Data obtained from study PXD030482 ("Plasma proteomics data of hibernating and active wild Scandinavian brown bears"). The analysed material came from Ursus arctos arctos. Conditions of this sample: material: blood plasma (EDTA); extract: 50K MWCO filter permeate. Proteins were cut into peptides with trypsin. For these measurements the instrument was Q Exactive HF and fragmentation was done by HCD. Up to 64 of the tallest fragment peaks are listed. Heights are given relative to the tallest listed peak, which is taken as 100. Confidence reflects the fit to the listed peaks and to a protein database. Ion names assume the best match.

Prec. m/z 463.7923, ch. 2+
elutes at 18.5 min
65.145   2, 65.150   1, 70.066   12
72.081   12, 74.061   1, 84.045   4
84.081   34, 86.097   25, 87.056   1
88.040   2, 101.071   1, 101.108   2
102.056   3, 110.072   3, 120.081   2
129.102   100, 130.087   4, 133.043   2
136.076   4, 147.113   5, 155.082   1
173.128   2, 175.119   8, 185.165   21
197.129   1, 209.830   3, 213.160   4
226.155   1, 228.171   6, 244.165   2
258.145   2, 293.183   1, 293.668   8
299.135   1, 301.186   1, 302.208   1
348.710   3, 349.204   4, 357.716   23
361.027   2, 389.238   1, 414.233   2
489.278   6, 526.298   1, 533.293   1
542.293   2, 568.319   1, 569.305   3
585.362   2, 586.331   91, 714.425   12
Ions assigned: 175.119 (y1 +R) | 489.278 (y5) | 586.331 (y6 +P) | 293.668 (y6++) | 714.425 (y7 +K) | 357.716 (y7++) | 213.160 (b2 +LV) | 568.319 (y6-H2O) | 569.305 (y6-NH3) | 348.710 (y7-H2O++) | 349.204 (y7-NH3++) | 185.165 (a2) | 155.082 (internal PG) | 226.155 (internal KP) | 228.171 (internal VK) | 258.145 (internal GSL) | 299.135 (internal PGGS) | 70.066 (imm. P) | 72.081 (imm. V) | 84.081 (imm. K-NH3) | 86.097 (imm. L/I) | 101.108 (imm. K)
Proposed peptides: {"LVKPGGSLR": "almost certain, 98%"}
PTMs: none
Chemical formula: C41H75N13O11
Calculated monoisotopic mass: 925.5709 Da
Precursor error: -0.9 ppm
Intensity explained: 64%
Backbone bonds with an ion: 4 of 8
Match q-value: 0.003
Termini: one end was not made by the enzyme